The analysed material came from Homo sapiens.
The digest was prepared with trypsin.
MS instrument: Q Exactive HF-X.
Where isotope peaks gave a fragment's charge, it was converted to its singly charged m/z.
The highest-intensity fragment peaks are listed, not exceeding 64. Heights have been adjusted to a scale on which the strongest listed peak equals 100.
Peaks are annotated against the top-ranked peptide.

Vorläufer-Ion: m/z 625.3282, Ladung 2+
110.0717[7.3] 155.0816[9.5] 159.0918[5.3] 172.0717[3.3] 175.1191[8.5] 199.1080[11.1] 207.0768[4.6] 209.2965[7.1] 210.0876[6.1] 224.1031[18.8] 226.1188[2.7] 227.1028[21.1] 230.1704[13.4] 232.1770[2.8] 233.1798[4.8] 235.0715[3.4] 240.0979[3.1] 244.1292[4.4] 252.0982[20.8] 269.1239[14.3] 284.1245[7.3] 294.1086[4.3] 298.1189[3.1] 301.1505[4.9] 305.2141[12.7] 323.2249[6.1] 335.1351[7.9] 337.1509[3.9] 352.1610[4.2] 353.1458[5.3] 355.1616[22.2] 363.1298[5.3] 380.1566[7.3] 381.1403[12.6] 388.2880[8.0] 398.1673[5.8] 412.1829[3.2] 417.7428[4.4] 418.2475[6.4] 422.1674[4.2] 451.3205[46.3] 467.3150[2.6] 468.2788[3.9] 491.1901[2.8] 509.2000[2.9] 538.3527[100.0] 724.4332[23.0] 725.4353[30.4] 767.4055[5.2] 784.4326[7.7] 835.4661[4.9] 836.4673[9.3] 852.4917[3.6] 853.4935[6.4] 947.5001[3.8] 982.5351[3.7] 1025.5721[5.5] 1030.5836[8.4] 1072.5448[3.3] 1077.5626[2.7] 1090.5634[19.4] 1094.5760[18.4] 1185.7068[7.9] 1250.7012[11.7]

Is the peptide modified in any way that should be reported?
Yes. Modification(s): a TMTpro tag on K8.

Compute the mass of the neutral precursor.
1248.642 Da, i.e. (m/z − 1.00728) × 2.

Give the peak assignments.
{"y1": 451.3205, "y2": 538.3527, "y3": 724.4332, "y4": 852.4917, "b2": 172.0717, "b3": 269.1239, "b4": 398.1673, "y4-NH3": 835.4661, "y4-H2O 2+": 417.7428, "b3-NH3": 252.0982, "b4-H2O": 380.1566, "b4-NH3": 381.1403, "b5-NH3": 509.2000, "internal GPE": 284.1245, "internal PEQ-H2O": 337.1509, "internal PEQ": 355.1616, "internal GPEQ": 412.1829, "W immonium": 159.0918, "intact tag": 305.2141}

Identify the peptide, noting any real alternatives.
NGPEQWSK(+304.21)
Est. probability: 99%

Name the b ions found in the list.
b2, b3 and b4.

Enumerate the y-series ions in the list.
y1, y2, y3 and y4.

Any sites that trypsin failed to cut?
None were missed.

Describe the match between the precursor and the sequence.
-0.4 ppm, based on a calculated m/z of 625.3284.